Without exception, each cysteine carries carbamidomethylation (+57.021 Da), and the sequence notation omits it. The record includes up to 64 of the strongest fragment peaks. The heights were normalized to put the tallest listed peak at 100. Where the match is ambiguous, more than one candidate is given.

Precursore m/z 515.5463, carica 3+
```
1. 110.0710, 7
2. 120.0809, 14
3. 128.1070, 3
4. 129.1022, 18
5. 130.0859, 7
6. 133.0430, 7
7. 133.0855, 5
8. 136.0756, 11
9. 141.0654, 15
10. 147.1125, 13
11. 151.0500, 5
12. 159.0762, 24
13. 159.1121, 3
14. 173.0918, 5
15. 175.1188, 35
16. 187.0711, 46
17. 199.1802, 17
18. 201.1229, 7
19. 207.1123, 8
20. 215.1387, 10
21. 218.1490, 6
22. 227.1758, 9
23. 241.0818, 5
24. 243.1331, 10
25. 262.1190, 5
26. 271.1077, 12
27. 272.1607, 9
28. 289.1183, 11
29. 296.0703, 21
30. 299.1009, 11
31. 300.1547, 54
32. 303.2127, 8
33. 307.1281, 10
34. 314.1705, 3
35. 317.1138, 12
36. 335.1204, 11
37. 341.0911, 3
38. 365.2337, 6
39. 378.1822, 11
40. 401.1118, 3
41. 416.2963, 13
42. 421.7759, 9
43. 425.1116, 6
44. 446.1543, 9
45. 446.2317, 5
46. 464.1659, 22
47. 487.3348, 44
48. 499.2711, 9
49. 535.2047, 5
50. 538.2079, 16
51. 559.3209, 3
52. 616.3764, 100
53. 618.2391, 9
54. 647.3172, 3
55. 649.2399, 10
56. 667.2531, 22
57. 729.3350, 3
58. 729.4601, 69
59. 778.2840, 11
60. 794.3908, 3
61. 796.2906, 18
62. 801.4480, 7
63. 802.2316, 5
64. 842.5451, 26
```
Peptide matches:
#1 (ac)-EYEATLEECCAK (fair)
Ion assignments:
y1	147.11
y2	218.15
y3	378.18
y4	538.21
y5	667.25
y6	796.29
b2	335.12
b3	464.17
b4	535.20
y1-H2O	129.10
y1-NH3	130.09
y2-NH3	201.12
y5-H2O	649.24
y6-H2O	778.28
b2-H2O	317.11
b3-H2O	446.15
b5-H2O	618.24
a2	307.13
imm. C(cam)	133.04
imm. Y	136.08

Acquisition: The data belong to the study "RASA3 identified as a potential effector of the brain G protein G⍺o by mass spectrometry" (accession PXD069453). The sample derives from Mus musculus. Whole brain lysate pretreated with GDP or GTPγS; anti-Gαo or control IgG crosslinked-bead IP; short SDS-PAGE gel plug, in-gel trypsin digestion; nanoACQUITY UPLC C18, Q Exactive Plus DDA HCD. The sample: material: whole brain lysate immunoprecipitate; treatment: anti-Gαo IP, GTPγS; dose: 100 µM nucleotide; extract: gel plug in-gel tryptic digest. Proteins were cut into peptides with trypsin. Instrument = Q Exactive Plus.